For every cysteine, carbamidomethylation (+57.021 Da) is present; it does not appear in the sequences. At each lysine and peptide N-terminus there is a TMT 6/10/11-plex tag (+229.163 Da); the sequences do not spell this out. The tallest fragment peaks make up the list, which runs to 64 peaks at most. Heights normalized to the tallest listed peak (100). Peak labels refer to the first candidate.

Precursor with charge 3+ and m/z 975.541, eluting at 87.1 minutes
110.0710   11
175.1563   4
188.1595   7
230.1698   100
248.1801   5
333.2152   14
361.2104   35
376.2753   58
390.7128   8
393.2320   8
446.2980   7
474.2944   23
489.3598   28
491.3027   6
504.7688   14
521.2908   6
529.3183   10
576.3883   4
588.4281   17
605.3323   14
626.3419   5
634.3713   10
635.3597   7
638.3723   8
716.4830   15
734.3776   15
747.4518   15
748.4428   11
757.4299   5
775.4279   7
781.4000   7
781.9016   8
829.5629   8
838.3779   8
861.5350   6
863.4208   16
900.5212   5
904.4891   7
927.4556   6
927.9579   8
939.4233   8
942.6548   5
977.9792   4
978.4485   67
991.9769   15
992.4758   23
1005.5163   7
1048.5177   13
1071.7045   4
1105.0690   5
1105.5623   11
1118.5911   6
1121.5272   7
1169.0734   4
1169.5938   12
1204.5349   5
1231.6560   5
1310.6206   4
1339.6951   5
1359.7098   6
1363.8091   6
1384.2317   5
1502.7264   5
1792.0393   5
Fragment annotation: 376.2753 (y(1)+), 489.3598 (y(2)+), 588.4281 (y(3)+), 716.4830 (y(4)+), 829.5629 (y(5)+), 942.6548 (y(6)+), 1071.7045 (y(7)+), 1363.8091 (y(9)+), 361.2104 (b(1)+), 474.2944 (b(2)+), 605.3323 (b(3)+), 734.3776 (b(4)+), 863.4208 (b(5)+), 978.4485 (b(6)+), 1204.5349 (b(8)+), 781.4000 (b(9)++), 927.4556 (b(11)++), 991.9769 (b(12)++), 1048.5177 (b(13)++), 1105.0690 (b(14)++), 333.2152 (a(1)+), 446.2980 (a(2)+), 230.1698 (tag ion), 781.9016 (b(9)++ M+1), 927.9579 (b(11)++ M+1), 992.4758 (b(12)++ M+1), 1105.5623 (b(14)++ M+1)
Assignment: MLMEEDPEKYEELLQVIK
Confidence in the match: secure, 99%
Also possible: none
Modifications: only the fixed ones; Theoretical neutral mass: 2923.5895 Da; Backbone bonds with an ion: 15 of 17; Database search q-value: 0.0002; Source protein: NADPH-dependent 3-demethoxyubiquinone 3-hydroxylase, mitochondrial (Coq7, P97478); Observed mass: 2923.601 Da

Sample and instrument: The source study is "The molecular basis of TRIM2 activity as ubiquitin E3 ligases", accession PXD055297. The study covers Homo sapiens and Mus musculus. Lysis, reduction/alkylation, SP3 trypsin digestion, TMT isobaric labelling, pooling, offline high pH reversed-phase fractionation; nanoLC C18 with DDA on Orbitrap Fusion Lumos, positive mode. Conditions of this sample: method: TMT isobaric labelling, high pH reversed-phase fractionation, nanoLC-MS/MS DDA; fraction: fraction 3. The protease here was trypsin. Note that fragmentation was by HCD.